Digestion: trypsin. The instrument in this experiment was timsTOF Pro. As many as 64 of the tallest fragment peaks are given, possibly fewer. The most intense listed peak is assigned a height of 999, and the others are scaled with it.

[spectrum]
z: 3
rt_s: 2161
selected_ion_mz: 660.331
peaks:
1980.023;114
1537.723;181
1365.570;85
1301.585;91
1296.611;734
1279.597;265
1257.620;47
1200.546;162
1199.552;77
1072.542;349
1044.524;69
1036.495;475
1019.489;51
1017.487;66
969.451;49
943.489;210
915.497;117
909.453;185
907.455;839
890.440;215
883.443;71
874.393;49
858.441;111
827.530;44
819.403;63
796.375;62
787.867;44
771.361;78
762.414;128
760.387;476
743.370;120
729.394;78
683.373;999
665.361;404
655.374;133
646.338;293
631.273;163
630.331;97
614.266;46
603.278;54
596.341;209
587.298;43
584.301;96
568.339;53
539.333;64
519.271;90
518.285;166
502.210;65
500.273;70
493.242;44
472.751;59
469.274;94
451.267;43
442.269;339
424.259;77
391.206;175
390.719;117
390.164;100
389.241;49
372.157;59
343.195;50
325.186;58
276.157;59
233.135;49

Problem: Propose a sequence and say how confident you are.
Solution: {"DVKVPGSPYEFNQELEK": "99%"}

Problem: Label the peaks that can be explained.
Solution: y2 276.157; y3 389.241; y4 518.285; y5 646.338; y6 760.387; y7 907.455; y8 1036.495; y9 1199.552; y10 1296.611; y13 1537.723; b3 343.195; b4 442.269; b6 596.341; b7 683.373; b8^2 390.719; b9 943.489; b10 1072.542; y4-H2O 500.273; y6-NH3 743.370; y7-NH3 890.440; y10-NH3 1279.597; b3-H2O 325.186; b4-H2O 424.259; b7-H2O 665.361; b8-H2O 762.414; a9 915.497; internal-PYE-H2O 372.157; internal-PYE 390.164; internal-PGSPYE 631.273

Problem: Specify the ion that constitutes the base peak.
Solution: Peak at m/z 683.373, assigned b7: the first 7 residues (DVKVPGS), charge 1+.